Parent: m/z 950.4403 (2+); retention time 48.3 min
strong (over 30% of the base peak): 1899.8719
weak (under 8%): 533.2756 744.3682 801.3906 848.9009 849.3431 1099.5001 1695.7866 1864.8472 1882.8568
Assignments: 533.2756 y_4; 744.3682 y_6; 801.3906 y_7; 1695.7866 y_14; 849.3431 b_7; 1099.5001 b_9; 1899.8719 precursor
Top candidate: GFGFYNYLHGPNPFNR (strong)
Modifications: none | Elemental formula: C91H118N24O22 | Calculated mass: 1898.8853 Da | Mass error: -10.1 ppm | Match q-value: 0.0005 | Specificity: one end was not made by the enzyme

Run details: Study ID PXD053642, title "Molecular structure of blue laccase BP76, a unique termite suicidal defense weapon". The sample derives from Neocapritermes taracua. The sample: material: purified blue laccase BP76 protein; extract: LysC and trypsin digest. For digestion, trypsin was used. Note that the instrument was timsTOF SCP.